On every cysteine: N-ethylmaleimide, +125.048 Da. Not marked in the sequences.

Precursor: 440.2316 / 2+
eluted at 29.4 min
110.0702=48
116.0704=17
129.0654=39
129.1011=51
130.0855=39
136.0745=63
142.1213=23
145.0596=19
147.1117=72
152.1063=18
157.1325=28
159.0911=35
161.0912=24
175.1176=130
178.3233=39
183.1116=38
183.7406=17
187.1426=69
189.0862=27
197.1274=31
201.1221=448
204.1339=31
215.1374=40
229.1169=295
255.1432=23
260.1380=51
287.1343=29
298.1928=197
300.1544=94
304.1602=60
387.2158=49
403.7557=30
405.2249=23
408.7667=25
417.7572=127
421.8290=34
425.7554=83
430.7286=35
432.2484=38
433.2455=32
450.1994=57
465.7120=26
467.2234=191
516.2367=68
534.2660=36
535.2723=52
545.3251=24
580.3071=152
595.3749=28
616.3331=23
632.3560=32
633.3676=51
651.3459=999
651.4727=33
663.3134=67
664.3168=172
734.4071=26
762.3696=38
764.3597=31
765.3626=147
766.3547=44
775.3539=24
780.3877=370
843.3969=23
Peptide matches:
1. VEALYER [99%]
Chemical formula: C39H62N10O13; Intensity explained: 55%; Bond coverage: 6 of 6; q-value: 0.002; Order taken from the database: none
Marked peaks: y1 175.1176; y2 304.1602; y3 467.2234; y4 580.3071; y5 651.3459; y6 780.3877; b2 229.1169; b3 300.1544; y2-NH3 287.1343; y3-NH3 450.1994; y6-H2O 762.3696; a2 201.1221; immonium Y 136.0745

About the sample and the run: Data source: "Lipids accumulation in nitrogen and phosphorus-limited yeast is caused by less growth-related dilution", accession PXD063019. The study covers Yarrowia lipolytica and Rhodotorula toruloides. Sample conditions: strain: IFO0880; material: cells; method: label-free data-dependent acquisition, Orbitrap Fusion Lumos. The sample was digested using trypsin. Which fragmentation method? HCD.